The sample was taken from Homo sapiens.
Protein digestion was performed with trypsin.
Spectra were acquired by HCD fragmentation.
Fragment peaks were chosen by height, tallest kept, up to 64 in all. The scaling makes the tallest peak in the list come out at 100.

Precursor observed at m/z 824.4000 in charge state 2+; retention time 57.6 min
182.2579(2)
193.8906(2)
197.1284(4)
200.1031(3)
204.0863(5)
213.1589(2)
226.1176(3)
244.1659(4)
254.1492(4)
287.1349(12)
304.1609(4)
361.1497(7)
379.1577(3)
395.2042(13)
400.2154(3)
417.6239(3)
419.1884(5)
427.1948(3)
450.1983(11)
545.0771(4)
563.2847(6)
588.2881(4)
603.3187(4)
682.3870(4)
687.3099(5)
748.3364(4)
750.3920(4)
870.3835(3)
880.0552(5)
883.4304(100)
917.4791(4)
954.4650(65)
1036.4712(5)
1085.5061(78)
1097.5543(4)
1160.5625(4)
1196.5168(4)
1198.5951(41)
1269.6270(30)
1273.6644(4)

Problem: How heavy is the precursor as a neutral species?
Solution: In daltons, 1646.785, from (m/z − 1.00728) × 2.

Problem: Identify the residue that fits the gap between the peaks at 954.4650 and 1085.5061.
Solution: With a residue mass of 131.0405, methionine (M) matches the gap of 131.0411.

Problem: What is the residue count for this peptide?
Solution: Number of residues: 14.

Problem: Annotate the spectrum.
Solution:
m/z 197.1284: PV internal
m/z 200.1031: QA internal
m/z 287.1349: SQA internal
m/z 361.1497: b3-H2O
m/z 379.1577: b3
m/z 395.2042: y3
m/z 450.1983: b4
m/z 563.2847: b5
m/z 687.3099: y5
m/z 748.3364: b7-NH3
m/z 883.4304: y7
m/z 954.4650: y8
m/z 1085.5061: y9
m/z 1198.5951: y10
m/z 1269.6270: y11

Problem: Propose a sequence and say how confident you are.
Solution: YSQALMAPVYEGYR, probability 99%

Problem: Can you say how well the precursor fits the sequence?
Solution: The theoretical value, m/z 824.3954, yields a relative error of +5.6 ppm.

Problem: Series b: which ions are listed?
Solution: b3, b4 and b5.

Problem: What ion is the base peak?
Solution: That's y7 at m/z 883.4304, in other words the last 7 residues (PVYEGYR), charge 1+.

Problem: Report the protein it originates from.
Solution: Matrix metalloproteinase-19 (MMP19, Q99542), residues 225 to 238.